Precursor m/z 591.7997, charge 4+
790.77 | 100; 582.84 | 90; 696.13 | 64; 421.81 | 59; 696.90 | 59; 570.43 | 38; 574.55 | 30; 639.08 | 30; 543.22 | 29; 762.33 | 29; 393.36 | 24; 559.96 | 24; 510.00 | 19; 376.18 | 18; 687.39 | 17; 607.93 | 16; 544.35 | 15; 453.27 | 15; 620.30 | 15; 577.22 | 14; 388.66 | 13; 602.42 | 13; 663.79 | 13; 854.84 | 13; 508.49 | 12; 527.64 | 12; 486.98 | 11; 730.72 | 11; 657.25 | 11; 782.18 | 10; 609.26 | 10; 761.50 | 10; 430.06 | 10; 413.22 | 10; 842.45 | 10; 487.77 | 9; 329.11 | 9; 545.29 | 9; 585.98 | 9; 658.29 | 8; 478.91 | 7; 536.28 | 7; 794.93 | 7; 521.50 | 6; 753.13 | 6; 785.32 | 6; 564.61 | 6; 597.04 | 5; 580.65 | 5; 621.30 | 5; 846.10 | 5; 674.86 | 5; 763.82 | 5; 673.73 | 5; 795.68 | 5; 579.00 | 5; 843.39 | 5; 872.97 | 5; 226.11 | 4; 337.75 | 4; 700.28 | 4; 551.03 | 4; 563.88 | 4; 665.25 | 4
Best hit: (tmt)-EAINQGMDEELERDEK(tmt) (very high, 99%)
Modifications: a TMT 6/10/11-plex tag on the N-terminus and a TMT 6/10/11-plex tag on K16 | Chemical formula: C92[13C]8H164N24[15N]2O37S | Theoretical neutral mass: 2363.1680 Da | Precursor error: +0.7 ppm | Backbone bonds with an ion: 13 of 15 | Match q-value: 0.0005 | Protein: Pyruvate dehydrogenase E1 component subunit beta, mitochondrial (Pdhb, Q9D051) | Position in protein: 37-52 | Species: Mus musculus | Order not shown by the fragments: E1-A2, D14-E15
Ions assigned: 790.77 y11++, 696.13 y9++, 421.81 b6++, 574.55 y7++, 639.08 y8++, 543.22 b3+, 762.33 y10++, 510.00 y6++, 376.18 y1+, 453.27 y5++, 620.30 y3+, 388.66 y4++, 854.84 y12++, 508.49 y10+++, 657.25 b4+, 609.26 b9++, 430.06 b2+, 842.45 b6+, 794.93 b12++, 785.32 b5+, 621.30 y3+ isotope, 673.73 b10++, 843.39 b6+ isotope, 872.97 b13++

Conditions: Species listed for the study: Homo sapiens and Mus musculus. Sample conditions: material: hippocampus; tmt channels: Ubqln2 knockout and wild type littermates mixed; method: TMT10-plex SPS-MS3, Orbitrap Fusion; fraction: 4. The protease used was trypsin. The fragments were produced by CID. Fragment tolerance: 0.5 m/z.